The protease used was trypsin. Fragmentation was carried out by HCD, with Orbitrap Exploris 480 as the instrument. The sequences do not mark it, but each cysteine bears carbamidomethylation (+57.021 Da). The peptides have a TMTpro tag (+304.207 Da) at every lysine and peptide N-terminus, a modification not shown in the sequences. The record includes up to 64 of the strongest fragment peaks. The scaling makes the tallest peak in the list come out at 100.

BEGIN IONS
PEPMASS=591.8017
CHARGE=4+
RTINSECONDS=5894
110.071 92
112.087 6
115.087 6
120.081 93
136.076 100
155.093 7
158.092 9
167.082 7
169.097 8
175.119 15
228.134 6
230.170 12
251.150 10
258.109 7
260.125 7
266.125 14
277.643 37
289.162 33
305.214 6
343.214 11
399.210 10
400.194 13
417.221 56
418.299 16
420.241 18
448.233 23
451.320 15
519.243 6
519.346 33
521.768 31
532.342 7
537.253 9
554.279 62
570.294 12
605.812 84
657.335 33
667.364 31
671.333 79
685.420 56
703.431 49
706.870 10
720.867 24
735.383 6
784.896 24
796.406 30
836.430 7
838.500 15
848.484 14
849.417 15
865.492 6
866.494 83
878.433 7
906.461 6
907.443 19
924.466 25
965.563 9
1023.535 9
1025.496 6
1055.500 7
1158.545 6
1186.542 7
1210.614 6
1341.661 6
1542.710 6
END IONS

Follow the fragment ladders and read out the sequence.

Precursor m/z = 591.8017, charge = 4+, neutral mass = 2363.178 Da.

y ions, from the C-terminus, starting at water plus a proton (19.018):
y1 175.119: +156.101 = R
y 289.162: +114.043 = a mass that would fit N, or G + G
y 417.221: +128.059 = Q
y 554.279: +137.058 = H
y 667.364: +113.085 = L/I
y 796.406: +129.042 = E
y 924.466: +128.060 = Q
y 1023.535: +99.069 = V
The last y ion falls 1340.65 short of MH+, which corresponds to an unread stretch

b-ion series, N-terminus onward, starting at 1.007 (a proton):
b1 420.241: +419.234 = D with the terminal +304.21
b 1210.614: +790.373 = an unread stretch
b 1341.661: +131.047 = M

What the steps support is D[790.373 Da]MVQELHQ[114.043 Da]R; they leave the rest open. Each L may be isoleucine.

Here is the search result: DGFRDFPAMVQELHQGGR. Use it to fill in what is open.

790.373 Da is GFRDFPA, whose residues add up to 790.376.
114.043 Da is GG, whose residues add up to 114.043.
Peptide mass: 2363.177 Da (calculated).

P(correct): 99%
Fragment ions:
  110.071 H immonium
  112.087 R-NH3 immonium
  120.081 F immonium
  158.092 y1-NH3
  169.097 int. PA
  175.119 y1
  228.134 int. VQ
  251.150 int. LH
  258.109 int. QE
  266.125 int. HQ
  277.643 y5++
  289.162 y3
  305.214 whole tag
  399.210 y4-H2O
  400.194 y4-NH3
  417.221 y4
  420.241 b1
  448.233 b5++
  521.768 b6++
  537.253 y5-NH3
  554.279 y5
  570.294 b7++
  605.812 b8++
  667.364 y6
  671.333 b9++
  720.867 b10++
  784.896 b11++
  796.406 y7
  849.417 b12++
  878.433 b5-NH3
  906.461 y8-H2O
  907.443 y8-NH3
  924.466 y8
  1023.535 y9
  1025.496 b6-NH3
  1210.614 b8
  1341.661 b9